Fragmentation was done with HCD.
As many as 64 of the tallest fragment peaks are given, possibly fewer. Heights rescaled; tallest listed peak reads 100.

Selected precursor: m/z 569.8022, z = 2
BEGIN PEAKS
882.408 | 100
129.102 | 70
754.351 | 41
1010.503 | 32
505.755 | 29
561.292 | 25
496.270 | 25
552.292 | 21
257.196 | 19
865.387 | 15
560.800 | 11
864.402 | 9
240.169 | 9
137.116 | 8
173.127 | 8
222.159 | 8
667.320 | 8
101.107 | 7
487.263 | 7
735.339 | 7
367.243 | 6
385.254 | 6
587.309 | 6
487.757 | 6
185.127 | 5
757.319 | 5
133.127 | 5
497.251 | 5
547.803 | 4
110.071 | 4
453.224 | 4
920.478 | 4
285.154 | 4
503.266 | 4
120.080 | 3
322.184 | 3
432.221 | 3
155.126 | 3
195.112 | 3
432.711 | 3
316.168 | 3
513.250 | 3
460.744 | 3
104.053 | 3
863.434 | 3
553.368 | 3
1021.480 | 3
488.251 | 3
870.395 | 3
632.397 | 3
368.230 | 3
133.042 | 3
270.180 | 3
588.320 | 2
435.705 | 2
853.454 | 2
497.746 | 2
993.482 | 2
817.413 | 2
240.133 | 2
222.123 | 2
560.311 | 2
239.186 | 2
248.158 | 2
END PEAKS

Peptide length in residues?
Its length is 9 residues.

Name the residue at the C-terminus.
F, phenylalanine.

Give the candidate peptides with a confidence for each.
KKQSDVMRF 0.99

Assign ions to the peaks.
y2 322.184, y3 453.224, y4 552.292, y5 667.320, y6 754.351, y7 882.408, y8 1010.503, y8^2 505.755, b2 257.196, b3 385.254, b5 587.309, b7 817.413, b8^2 487.263, y7-18 864.402, y7-17 865.387, y8-17 993.482, b2-18 239.186, b2-17 240.169, b3-18 367.243, b3-17 368.230, b5-18^2 285.154, a1 101.107, precursor-18^2 560.800, precursor-17^2 561.292, immonium M 104.053, immonium F 120.080